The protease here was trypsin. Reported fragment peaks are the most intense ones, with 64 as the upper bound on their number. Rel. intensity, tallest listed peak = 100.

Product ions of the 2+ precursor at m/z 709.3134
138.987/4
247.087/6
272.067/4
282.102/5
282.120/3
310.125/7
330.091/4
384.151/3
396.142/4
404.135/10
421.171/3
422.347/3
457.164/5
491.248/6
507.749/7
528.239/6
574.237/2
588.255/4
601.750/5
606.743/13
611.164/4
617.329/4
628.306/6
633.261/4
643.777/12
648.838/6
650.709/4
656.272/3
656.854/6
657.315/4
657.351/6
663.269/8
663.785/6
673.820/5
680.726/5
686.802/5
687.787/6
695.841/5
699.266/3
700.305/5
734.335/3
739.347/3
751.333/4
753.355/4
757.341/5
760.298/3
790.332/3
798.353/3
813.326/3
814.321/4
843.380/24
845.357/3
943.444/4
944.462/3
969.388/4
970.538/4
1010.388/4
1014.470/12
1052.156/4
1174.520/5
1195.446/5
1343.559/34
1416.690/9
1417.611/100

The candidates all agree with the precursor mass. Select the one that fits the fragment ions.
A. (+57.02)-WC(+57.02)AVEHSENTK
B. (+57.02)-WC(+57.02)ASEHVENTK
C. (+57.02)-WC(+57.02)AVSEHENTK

Pick C, (+57.02)-WC(+57.02)AVSEHENTK.

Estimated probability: 90%
Peak annotations:
404.135 → b2
457.164 → b3-18
491.248 → y4
507.749 → y9(2+)
574.237 → b4
628.306 → y5
700.305 → precursor-18(2+)
739.347 → y6-18
757.341 → y6
790.332 → b6
943.444 → y8
1014.470 → y9
1174.520 → y10
1417.611 → precursor